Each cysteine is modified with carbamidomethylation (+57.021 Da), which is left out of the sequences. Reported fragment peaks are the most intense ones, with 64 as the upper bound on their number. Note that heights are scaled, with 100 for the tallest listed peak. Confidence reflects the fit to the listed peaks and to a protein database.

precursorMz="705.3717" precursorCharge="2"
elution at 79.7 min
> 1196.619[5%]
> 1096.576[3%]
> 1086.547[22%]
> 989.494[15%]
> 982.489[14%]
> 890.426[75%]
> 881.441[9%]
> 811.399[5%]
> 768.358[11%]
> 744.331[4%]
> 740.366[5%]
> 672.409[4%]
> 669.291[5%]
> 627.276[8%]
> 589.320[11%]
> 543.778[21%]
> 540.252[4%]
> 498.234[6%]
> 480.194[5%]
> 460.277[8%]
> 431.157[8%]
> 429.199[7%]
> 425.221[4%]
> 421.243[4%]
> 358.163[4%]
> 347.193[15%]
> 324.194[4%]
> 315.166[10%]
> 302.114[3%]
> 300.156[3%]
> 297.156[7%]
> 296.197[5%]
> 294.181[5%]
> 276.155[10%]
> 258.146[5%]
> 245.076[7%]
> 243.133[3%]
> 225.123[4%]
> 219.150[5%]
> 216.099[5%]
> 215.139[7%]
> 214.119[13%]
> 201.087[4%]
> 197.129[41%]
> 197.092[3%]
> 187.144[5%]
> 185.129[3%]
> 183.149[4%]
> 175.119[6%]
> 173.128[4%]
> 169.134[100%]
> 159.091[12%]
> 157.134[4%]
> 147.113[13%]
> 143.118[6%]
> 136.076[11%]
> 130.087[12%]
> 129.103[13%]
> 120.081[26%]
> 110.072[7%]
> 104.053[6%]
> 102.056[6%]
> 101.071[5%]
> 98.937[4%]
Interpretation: Q(-nh3)LVPVWDELAEK, probability 0.70
Measured neutral mass: 1408.729 Da
Peak labels:
immonium E 102.06
y(1)-H2O 129.10
y(1)-NH3 130.09
y(1) 147.11
LA-CO internal 157.13
immonium W 159.09
LA internal 185.13
a(2) 197.13
AE internal 201.09
EL-CO internal 215.14
b(2) 225.12
EL internal 243.13
DE internal 245.08
y(2)-H2O 258.15
y(2) 276.16
a(3) 296.20
WD internal 302.11
b(3) 324.19
y(3) 347.19
DEL internal 358.16
b(4) 421.24
DELA internal 429.20
WDE internal 431.16
y(4) 460.28
PVWD internal 498.23
y(9)²⁺ 543.78
y(5) 589.32
PVWDE internal 627.28
PVWDEL internal 740.37
y(7) 890.43
y(8) 989.49
y(9) 1086.55

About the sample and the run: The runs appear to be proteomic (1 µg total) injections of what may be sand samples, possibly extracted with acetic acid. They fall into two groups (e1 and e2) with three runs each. Proteins were proteolysed with trypsin. Fragmented using HCD.